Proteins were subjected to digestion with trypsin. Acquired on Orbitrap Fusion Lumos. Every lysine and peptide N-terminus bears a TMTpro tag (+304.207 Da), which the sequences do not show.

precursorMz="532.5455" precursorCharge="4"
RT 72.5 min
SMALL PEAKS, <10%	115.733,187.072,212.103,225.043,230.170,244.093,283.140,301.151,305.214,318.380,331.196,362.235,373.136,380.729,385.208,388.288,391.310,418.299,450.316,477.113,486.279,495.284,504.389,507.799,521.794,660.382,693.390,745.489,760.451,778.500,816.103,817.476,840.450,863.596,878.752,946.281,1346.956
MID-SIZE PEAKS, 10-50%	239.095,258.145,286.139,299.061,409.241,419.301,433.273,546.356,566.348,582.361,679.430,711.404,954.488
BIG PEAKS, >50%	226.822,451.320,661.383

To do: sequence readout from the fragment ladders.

In neutral form, the 4+ precursor at m/z 532.5455 has a mass of 2126.153 Da.

y series, read from the C-terminus, beginning at water plus a proton (19.018):
y1 451.320: +432.302 = K(+304.21)
y2 582.361: +131.041 = M
y3 711.404: +129.043 = E
y4 840.450: +129.046 = E
y5 954.488: +114.038 = N
Gap from the last y ion to MH+: 1172.67 = residues not identified by this step

The b series is read from the N-terminus and starts from a proton (1.007):
b1 362.235: +361.228 = G with the terminal +304.21
b2 433.273: +71.038 = A
b3 546.356: +113.083 = L/I
b4 661.383: +115.027 = D
b5 760.451: +99.068 = V
b6 817.476: +57.025 = G

Between the cleavages of b 817.476 and y 954.488, by the precursor mass: 356.20 = residues not identified by this step

These steps get as far as GALDVG{356.20}NEEMK, leaving the gaps open. Any L could be I.

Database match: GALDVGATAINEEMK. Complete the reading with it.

- ATAI: calculated 356.206, observed 356.20
Peptide mass: 2126.154 Da (calculated).

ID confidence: confident, 99%
Fragment annotation:
244.093 → internal NE
301.151 → internal GATA
305.214 → intact tag
362.235 → b1
373.136 → internal NEE
385.208 → internal LDVG
433.273 → b2
451.320 → y1
546.356 → b3
582.361 → y2
661.383 → b4
693.390 → y3-H2O
711.404 → y3
760.451 → b5
817.476 → b6
840.450 → y4
954.488 → y5